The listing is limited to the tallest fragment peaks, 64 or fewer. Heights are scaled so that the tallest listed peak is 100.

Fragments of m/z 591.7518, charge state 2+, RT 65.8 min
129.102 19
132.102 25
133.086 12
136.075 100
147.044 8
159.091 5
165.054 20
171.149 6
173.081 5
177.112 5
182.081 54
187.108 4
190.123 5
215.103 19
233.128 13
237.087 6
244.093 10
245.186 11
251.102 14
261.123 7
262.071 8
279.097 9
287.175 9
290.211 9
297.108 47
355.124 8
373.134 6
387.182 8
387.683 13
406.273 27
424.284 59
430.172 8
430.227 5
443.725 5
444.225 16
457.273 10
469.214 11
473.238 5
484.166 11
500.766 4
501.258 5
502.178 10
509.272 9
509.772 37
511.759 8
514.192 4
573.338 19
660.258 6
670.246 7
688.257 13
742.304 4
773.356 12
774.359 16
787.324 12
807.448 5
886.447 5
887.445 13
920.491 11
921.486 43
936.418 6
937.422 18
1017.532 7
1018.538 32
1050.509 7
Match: EENEWVVDY
ID confidence: very high
Mods: none
Precursor mass error: +1.2 ppm
Bond coverage: 6 of 8
Source protein: 28S rRNA (cytosine(4447)-C(5))-methyltransferase (NOP2, P46087)
Position in protein: 522-530
Annotation:
182.081	y1
297.108	y2
373.134	b3
502.178	b4
688.257	b5
787.324	b6
279.097	y2-H2O
355.124	b3-H2O
484.166	b4-H2O
670.246	b5-H2O
660.258	a5
430.172	internal NEW
136.075	imm. Y
159.091	imm. W

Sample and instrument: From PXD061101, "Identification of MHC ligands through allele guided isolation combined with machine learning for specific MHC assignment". The sample was obtained from Homo sapiens. Experimental condition: strain: LP-1; material: cell line MHC class I immunopeptides; extract: 35% acetonitrile C18 elution. The peptides were analyzed without enzymatic digestion. Spectra were acquired by HCD fragmentation; the instrument was Q Exactive.